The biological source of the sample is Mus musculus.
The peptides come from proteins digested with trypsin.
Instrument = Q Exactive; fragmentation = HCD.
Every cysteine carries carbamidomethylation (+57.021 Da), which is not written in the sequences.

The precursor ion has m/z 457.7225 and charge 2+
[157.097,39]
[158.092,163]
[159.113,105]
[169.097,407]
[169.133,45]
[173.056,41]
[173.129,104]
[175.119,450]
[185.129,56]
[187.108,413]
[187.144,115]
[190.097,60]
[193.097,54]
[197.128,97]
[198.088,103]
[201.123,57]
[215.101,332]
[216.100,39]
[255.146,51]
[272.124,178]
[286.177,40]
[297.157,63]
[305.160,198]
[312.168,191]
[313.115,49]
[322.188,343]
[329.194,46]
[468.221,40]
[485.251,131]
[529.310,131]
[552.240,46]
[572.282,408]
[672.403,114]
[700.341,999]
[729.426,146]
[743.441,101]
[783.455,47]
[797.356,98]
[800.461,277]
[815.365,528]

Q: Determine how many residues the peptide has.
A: 8 residues.

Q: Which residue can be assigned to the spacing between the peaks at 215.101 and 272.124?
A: The interval measures 57.023 and matches glycine (G), residue mass 57.021.

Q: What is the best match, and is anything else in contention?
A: {"VDGASYFR": "almost certain, 99%"}

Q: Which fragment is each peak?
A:
- 175.12: y1
- 322.19: y2
- 485.25: y3
- 572.28: y4
- 700.34: y6
- 815.37: y7
- 215.10: b2
- 272.12: b3
- 158.09: y1-NH3
- 305.16: y2-NH3
- 468.22: y3-NH3
- 797.36: y7-H2O
- 187.11: a2
- 173.06: internal-DG
- 198.09: internal-GAS-H2O
- 216.10: internal-GAS

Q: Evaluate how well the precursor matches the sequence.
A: The m/z should be 457.7220 in theory, so the error is +1.2 ppm.

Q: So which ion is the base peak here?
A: The m/z 700.341 peak is y6, meaning the last 6 residues (GASYFR), charge 1+.

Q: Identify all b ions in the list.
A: b2 and b3.

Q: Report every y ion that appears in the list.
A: y1, y2, y3, y4, y6 and y7.